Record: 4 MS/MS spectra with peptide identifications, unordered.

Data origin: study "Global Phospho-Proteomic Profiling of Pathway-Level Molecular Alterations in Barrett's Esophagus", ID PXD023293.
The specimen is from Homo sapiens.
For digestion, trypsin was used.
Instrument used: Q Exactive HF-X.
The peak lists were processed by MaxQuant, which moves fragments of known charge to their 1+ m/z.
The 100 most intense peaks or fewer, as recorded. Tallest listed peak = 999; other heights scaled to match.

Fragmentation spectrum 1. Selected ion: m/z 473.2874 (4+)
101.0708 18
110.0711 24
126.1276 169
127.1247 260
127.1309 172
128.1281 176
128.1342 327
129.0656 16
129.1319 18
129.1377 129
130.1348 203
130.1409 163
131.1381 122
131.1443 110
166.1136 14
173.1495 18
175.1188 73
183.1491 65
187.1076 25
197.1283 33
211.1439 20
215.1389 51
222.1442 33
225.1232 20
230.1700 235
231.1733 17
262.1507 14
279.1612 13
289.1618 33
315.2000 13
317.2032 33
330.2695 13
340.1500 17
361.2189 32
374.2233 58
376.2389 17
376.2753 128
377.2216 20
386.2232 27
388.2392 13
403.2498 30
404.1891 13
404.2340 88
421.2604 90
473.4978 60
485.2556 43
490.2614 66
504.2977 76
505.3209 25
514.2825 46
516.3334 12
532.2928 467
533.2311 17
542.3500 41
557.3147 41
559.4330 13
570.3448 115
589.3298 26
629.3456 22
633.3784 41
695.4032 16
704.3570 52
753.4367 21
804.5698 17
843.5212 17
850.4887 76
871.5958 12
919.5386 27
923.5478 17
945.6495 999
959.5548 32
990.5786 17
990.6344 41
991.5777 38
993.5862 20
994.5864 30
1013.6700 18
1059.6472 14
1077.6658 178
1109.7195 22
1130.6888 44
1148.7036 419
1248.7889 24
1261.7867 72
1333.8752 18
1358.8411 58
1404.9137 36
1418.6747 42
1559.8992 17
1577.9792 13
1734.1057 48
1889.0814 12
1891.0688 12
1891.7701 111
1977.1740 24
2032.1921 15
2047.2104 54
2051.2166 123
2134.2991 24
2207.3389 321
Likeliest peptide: (tmt)-SSQPLASK(tmt)QEK(tmt) (confidence 99%)
Labelled peaks:
- 101.0708: immonium Q
- 126.1276: reporter ion
- 127.1247: reporter ion
- 127.1309: reporter ion
- 128.1281: reporter ion
- 128.1342: reporter ion
- 129.1319: reporter ion
- 129.1377: reporter ion
- 130.1348: reporter ion
- 130.1409: reporter ion
- 131.1381: reporter ion
- 131.1443: reporter ion
- 230.1700: intact tag
- 231.1733: intact tag iso1
- 317.2032: b1+
- 376.2389: a2+
- 376.2753: y1+
- 386.2232: b2-H2O+
- 404.2340: b2+
- 504.2977: a3+
- 505.3209: y2+
- 514.2825: b3-H2O+
- 516.3334: internal ASK(tmt)
- 532.2928: b3+
- 629.3456: b4+
- 633.3784: y3+
- 990.6344: y4+
- 1059.6472: y5-H2O+
- 1077.6658: y5+
- 1130.6888: y6-H2O+
- 1148.7036: y6+
- 1261.7867: y7+
- 1358.8411: y8+

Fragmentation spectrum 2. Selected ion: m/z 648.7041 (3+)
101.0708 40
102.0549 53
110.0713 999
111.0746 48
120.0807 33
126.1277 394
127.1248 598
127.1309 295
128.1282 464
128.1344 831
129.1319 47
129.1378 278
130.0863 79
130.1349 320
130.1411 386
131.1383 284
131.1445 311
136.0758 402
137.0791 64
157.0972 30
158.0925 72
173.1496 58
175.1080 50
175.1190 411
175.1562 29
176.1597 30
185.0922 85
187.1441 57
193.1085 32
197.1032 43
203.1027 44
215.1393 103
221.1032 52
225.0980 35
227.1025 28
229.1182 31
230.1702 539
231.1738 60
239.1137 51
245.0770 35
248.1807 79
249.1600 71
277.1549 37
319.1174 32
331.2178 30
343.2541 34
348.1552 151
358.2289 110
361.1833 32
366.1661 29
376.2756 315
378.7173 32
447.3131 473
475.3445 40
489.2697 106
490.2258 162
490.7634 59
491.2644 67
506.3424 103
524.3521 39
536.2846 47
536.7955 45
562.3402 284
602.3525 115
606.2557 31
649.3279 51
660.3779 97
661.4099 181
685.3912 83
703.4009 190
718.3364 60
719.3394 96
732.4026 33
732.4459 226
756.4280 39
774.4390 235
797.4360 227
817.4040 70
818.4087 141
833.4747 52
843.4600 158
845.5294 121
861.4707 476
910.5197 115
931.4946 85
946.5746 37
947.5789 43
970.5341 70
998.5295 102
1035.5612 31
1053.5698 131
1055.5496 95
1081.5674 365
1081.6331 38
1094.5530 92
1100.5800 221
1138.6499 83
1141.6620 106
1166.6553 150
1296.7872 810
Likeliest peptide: (tmt)-QMLTASHTLAVDAK(tmt) (confidence 99%)
Labelled peaks:
- 101.0708: immonium Q
- 110.0713: immonium H
- 111.0746: immonium H iso1
- 126.1277: reporter ion
- 127.1248: reporter ion
- 127.1309: reporter ion
- 128.1282: reporter ion
- 128.1344: reporter ion
- 129.1319: reporter ion
- 129.1378: reporter ion
- 130.1349: reporter ion
- 130.1411: reporter ion
- 131.1383: reporter ion
- 131.1445: reporter ion
- 187.1441: internal LT-CO
- 197.1032: internal SH-CO
- 215.1393: internal LT
- 221.1032: internal HT-H2O
- 225.0980: internal SH
- 230.1702: intact tag
- 231.1738: intact tag iso1
- 239.1137: internal HT
- 358.2289: b1+
- 376.2756: y1+
- 447.3131: y2+
- 489.2697: b2+
- 490.7634: b7-H2O++
- 491.2644: b7-H2O++ iso1
- 562.3402: y3+
- 602.3525: b3+
- 661.4099: y4+
- 685.3912: b4-H2O+
- 703.4009: b4+
- 732.4459: y5+
- 756.4280: b5-H2O+
- 774.4390: b5+
- 833.4747: a6+
- 843.4600: b6-H2O+
- 845.5294: y6+
- 861.4707: b6+
- 946.5746: y7+
- 947.5789: y7+ iso1
- 970.5341: a7+
- 998.5295: b7+
- 1081.5674: b8-H2O+

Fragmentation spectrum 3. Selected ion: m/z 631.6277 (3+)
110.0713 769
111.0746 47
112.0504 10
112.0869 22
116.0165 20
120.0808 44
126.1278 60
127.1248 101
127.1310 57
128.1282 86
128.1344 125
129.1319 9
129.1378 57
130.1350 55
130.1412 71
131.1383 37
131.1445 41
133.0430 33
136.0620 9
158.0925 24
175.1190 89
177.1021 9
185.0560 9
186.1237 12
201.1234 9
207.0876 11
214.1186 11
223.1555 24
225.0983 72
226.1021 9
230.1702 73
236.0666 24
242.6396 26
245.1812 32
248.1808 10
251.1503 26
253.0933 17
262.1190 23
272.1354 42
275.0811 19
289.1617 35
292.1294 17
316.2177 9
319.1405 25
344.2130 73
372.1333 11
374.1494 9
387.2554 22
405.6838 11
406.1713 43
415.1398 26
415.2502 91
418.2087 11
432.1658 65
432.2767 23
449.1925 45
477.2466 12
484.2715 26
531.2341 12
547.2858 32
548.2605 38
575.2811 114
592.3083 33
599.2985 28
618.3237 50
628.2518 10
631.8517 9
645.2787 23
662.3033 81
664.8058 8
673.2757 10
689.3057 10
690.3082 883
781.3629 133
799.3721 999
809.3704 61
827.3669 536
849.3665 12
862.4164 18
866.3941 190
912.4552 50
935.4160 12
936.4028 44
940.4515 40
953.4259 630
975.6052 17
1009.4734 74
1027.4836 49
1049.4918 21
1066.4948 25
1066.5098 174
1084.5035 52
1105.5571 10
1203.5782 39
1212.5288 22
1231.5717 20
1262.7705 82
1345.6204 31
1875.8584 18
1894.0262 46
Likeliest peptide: (tmt)-NAC(cam)DHLSGFNVC(cam)NR (confidence 99%)
Labelled peaks:
- 110.0713: immonium H
- 111.0746: immonium H iso1
- 112.0869: immonium R-NH3
- 120.0808: immonium F
- 126.1278: reporter ion
- 127.1248: reporter ion
- 127.1310: reporter ion
- 128.1282: reporter ion
- 128.1344: reporter ion
- 129.1319: reporter ion
- 129.1378: reporter ion
- 130.1350: reporter ion
- 130.1412: reporter ion
- 131.1383: reporter ion
- 131.1445: reporter ion
- 133.0430: immonium C(cam)
- 158.0925: y1-NH3+
- 175.1190: y1+
- 186.1237: internal NV-CO
- 201.1234: internal LS
- 214.1186: internal NV
- 223.1555: internal HL-CO
- 225.0983: y3++
- 230.1702: intact tag
- 251.1503: internal HL
- 253.0933: internal DH
- 262.1190: internal FN
- 272.1354: y2-NH3+
- 275.0811: internal C(cam)N
- 289.1617: y2+
- 292.1294: internal SGF
- 316.2177: a1+
- 319.1405: internal GFN
- 344.2130: b1+
- 374.1494: internal NVC(cam)
- 387.2554: a2+
- 406.1713: internal SGFN
- 415.2502: b2+
- 418.2087: internal GFNV
- 432.1658: y3-NH3+
- 449.1925: y3+
- 531.2341: y4-NH3+
- 547.2858: a3+
- 548.2605: y4+
- 575.2811: b3+
- 645.2787: y5-NH3+
- 662.3033: y5+
- 673.2757: b4-NH3+
- 690.3082: b4+
- 799.3721: a5+
- 809.3704: y6+
- 827.3669: b5+
- 849.3665: y7-NH3+
- 866.3941: y7+
- 912.4552: a6+
- 935.4160: y8-H2O+
- 936.4028: y8-NH3+
- 940.4515: b6+
- 953.4259: y8+
- 1009.4734: b7-H2O+
- 1027.4836: b7+
- 1049.4918: y9-NH3+
- 1066.4948: b8-H2O+
- 1066.5098: y9+
- 1084.5035: b8+
- 1203.5782: y10+
- 1231.5717: b9+
- 1345.6204: b10+

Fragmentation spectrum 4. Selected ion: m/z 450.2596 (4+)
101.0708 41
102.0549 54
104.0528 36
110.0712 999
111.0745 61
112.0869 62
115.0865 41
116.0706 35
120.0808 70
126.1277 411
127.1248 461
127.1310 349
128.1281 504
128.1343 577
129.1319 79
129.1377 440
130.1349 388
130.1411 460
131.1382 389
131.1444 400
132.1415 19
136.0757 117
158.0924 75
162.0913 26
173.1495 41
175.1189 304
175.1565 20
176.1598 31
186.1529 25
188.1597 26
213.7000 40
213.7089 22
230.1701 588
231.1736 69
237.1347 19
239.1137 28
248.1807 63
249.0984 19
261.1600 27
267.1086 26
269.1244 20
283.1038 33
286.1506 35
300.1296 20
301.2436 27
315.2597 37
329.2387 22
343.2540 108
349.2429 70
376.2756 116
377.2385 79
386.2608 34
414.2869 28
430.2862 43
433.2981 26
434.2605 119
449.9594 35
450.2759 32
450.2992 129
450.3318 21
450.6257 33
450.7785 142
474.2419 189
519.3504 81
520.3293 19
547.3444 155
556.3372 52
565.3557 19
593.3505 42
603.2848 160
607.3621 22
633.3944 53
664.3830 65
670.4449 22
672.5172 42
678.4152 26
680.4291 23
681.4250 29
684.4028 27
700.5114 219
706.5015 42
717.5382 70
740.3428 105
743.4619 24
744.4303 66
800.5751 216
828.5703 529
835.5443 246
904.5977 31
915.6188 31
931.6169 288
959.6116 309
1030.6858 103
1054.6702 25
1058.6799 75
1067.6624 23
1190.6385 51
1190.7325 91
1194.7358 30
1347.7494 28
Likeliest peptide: (tmt)-LK(tmt)QMVHEGNQR (confidence 99%)
Labelled peaks:
- 101.0708: immonium Q
- 102.0549: immonium E
- 104.0528: immonium M
- 110.0712: immonium H
- 111.0745: immonium H iso1
- 112.0869: immonium R-NH3
- 126.1277: reporter ion
- 127.1248: reporter ion
- 127.1310: reporter ion
- 128.1281: reporter ion
- 128.1343: reporter ion
- 129.1319: reporter ion
- 129.1377: reporter ion
- 130.1349: reporter ion
- 130.1411: reporter ion
- 131.1382: reporter ion
- 131.1444: reporter ion
- 132.1415: reporter ion iso1
- 158.0924: y1-NH3+
- 175.1189: y1+
- 230.1701: intact tag
- 231.1736: intact tag iso1
- 237.1347: internal VH
- 239.1137: internal HE-CO
- 249.0984: internal HE-H2O
- 267.1086: internal HE
- 286.1506: y2-NH3+
- 300.1296: internal GNQ
- 315.2597: a1+
- 343.2540: b1+
- 474.2419: y4+
- 603.2848: y5+
- 672.5172: a2+
- 700.5114: b2+
- 740.3428: y6+
- 800.5751: a3+
- 828.5703: b3+
- 931.6169: a4+
- 959.6116: b4+
- 1030.6858: a5+
- 1058.6799: b5+